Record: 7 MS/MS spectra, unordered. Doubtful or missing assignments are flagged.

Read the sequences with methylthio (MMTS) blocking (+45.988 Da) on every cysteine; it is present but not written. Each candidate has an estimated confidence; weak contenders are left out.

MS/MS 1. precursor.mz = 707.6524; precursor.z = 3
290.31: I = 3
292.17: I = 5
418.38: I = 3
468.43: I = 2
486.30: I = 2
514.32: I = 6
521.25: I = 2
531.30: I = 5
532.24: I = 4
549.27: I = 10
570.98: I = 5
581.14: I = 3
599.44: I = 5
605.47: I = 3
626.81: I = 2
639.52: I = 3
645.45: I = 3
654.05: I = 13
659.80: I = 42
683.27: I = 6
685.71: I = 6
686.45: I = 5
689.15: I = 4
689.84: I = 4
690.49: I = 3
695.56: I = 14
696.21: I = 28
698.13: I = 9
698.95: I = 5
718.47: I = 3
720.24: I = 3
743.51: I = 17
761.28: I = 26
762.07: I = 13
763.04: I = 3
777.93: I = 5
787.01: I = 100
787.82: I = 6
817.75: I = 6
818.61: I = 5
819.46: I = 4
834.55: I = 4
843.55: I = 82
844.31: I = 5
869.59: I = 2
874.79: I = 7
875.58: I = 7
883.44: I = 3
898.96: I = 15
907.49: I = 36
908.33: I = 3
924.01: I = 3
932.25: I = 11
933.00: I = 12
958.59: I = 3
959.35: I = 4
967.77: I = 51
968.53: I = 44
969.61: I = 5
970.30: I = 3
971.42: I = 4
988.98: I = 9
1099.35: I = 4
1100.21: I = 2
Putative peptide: GSYQLSDTELYHVFNACK
Assignment confidence: very high
Modifications: only the fixed ones
Calculated monoisotopic mass: 2119.9343 Da
Protein's organism: Bemisia tabaci
Ions assigned: 570.98: y9 2+, 743.51: y12 2+, 787.01: y13 2+, 843.55: y14 2+, 907.49: y15 2+, 988.98: y16 2+, 659.80: y16 3+, 549.27: b5, 698.13: b12 2+, 531.30: b5-H2O

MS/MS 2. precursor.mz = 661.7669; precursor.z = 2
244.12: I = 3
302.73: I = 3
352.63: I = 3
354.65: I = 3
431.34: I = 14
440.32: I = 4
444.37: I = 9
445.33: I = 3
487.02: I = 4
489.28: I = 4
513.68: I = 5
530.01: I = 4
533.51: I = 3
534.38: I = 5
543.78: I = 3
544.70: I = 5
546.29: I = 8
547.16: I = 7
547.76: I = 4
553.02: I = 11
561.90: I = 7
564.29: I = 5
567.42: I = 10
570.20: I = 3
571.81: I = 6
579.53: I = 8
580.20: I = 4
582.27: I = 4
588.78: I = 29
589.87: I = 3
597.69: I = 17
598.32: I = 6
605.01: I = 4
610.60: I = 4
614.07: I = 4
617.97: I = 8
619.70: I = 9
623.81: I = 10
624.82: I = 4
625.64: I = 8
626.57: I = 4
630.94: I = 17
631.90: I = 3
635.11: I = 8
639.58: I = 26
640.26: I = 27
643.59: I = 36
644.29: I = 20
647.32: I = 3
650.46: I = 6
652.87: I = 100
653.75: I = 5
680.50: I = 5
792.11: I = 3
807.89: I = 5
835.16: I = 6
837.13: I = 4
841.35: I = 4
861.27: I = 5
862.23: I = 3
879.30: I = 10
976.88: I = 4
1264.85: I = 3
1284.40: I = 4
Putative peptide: no reliable match

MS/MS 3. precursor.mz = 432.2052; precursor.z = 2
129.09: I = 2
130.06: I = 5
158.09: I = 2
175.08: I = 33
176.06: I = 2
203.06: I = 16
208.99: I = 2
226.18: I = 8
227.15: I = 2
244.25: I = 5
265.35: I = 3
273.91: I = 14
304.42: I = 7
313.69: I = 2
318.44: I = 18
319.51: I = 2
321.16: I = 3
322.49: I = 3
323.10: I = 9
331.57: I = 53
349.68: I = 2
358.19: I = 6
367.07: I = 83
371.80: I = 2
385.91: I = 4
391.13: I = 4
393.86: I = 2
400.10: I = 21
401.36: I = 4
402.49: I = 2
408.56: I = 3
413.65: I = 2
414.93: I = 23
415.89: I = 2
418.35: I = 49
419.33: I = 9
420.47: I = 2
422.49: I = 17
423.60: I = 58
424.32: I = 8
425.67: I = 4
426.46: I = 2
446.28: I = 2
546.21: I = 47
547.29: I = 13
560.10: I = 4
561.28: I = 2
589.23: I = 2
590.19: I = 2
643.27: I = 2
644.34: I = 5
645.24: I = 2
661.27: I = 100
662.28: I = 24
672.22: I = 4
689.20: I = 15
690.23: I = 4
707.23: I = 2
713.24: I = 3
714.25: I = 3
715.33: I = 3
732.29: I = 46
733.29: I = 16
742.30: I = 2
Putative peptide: MADKNER
Assignment confidence: high
Modifications: none
Calculated monoisotopic mass: 862.3967 Da
Protein's organism: Bemisia tabaci
Ions assigned: 418.35: y3, 546.21: y4, 273.91: y4 2+, 661.27: y5, 331.57: y5 2+, 732.29: y6, 367.07: y6 2+, 203.06: b2, 560.10: b5, 689.20: b6, 158.09: y1-NH3, 400.10: y3-H2O, 644.34: y5-NH3, 714.25: y6-H2O, 672.22: b6-NH3, 175.08: y1 or a2, 423.60: parent-H2O 2+, 419.33: y3 isotope, 547.29: y4 isotope, 561.28: b5 isotope, 645.24: y5-NH3 isotope, 662.28: y5 isotope, 690.23: b6 isotope, 733.29: y6 isotope

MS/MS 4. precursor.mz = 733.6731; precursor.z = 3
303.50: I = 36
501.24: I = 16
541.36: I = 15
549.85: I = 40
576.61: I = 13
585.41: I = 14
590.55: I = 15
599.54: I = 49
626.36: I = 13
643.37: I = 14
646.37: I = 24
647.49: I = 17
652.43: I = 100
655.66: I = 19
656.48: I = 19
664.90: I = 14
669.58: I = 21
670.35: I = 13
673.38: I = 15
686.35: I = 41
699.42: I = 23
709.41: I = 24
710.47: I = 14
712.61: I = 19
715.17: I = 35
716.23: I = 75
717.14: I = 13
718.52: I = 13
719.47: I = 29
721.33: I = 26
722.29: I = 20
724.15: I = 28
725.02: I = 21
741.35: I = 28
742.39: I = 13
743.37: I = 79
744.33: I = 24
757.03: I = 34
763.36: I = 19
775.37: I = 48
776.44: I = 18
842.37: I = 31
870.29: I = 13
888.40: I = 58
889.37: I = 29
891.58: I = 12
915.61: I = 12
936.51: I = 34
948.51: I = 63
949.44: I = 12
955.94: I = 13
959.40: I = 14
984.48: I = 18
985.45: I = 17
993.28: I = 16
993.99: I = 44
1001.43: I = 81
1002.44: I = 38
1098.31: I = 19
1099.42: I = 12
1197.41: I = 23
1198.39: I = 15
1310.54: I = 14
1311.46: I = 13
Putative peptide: unknown

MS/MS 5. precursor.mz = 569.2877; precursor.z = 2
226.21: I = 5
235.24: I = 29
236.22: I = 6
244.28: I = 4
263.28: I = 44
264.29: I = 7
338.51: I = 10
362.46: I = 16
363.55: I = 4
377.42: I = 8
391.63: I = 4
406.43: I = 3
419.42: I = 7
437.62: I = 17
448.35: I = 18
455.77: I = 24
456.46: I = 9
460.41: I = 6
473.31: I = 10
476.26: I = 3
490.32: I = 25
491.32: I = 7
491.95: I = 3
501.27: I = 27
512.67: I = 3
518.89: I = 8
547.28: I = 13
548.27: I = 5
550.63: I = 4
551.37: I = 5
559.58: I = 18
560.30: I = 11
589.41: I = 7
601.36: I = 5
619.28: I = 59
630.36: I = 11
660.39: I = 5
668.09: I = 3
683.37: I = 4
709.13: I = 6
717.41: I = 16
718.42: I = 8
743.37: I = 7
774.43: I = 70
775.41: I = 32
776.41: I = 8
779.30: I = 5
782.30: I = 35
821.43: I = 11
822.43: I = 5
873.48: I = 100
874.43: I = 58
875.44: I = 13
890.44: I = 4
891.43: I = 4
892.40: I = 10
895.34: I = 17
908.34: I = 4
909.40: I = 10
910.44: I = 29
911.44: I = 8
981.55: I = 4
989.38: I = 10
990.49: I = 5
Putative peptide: EILYELDDK
Assignment confidence: high
Modifications: none
Calculated monoisotopic mass: 1136.5601 Da
Protein's organism: Bemisia tabaci
Ions assigned: 490.32: y4, 619.28: y5, 782.30: y6, 391.63: y6 2+, 895.34: y7, 448.35: y7 2+, 601.36: y5-H2O, 501.27: b4-H2O, 630.36: b5-H2O, 743.37: b6-H2O, 560.30: parent-H2O 2+

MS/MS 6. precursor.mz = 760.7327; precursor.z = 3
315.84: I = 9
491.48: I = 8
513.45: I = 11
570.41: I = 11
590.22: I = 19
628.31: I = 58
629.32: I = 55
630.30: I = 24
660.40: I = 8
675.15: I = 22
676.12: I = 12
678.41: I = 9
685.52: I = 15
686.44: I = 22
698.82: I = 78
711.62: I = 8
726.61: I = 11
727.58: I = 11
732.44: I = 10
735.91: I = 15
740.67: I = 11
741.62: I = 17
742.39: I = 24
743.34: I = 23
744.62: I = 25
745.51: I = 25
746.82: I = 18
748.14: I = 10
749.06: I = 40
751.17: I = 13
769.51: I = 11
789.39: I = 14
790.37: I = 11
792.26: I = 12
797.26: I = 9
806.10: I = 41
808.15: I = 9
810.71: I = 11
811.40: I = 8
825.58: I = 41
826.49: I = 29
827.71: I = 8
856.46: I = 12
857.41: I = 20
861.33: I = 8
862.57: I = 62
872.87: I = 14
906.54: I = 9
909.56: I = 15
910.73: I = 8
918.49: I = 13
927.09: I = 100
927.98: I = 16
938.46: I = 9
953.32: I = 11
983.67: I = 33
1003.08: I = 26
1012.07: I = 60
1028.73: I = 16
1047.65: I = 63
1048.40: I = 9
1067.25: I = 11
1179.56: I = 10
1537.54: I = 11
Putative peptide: GEAGLEIIQHLEESLQKEEK
Assignment confidence: very high
Modifications: none
Calculated monoisotopic mass: 2279.1645 Da
Protein's organism: Bemisia tabaci
Ions assigned: 861.33: y7, 685.52: y11 2+, 749.06: y12 2+, 806.10: y13 2+, 862.57: y14 2+, 927.09: y15 2+, 983.67: y16 2+, 1012.07: y17 2+, 675.15: y17 3+, 1047.65: y18 2+, 698.82: y18 3+, 1048.40: b10, 810.71: b15 2+, 938.46: b17 2+, 1003.08: b18 2+ or y17-H2O 2+

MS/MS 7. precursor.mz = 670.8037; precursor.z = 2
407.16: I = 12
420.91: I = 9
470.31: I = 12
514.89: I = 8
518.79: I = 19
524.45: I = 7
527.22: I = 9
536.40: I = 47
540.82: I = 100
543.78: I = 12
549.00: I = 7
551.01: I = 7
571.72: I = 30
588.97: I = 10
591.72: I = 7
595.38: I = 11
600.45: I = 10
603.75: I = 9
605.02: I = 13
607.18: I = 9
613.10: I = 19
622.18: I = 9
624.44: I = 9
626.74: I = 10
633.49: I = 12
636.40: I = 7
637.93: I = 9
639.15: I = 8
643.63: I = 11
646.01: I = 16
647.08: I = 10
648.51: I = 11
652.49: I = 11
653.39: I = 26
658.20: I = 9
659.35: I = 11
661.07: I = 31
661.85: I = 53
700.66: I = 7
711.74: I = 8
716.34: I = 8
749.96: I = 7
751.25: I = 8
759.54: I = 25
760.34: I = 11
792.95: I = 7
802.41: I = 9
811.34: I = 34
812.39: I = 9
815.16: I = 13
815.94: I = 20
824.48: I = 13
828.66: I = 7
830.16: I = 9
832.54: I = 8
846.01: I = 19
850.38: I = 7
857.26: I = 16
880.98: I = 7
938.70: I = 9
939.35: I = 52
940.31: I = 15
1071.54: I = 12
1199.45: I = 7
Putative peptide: no peptide assigned

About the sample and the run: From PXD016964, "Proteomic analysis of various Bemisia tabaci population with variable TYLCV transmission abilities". Sample organism: Bemisia tabaci. Experimental condition: material: whole adult insects; medium: cotton seedlings. Digest: trypsin. The mass spectrometer used for acquisition was LTQ Orbitrap Velos. Fragment m/z values are accurate only to about 0.5.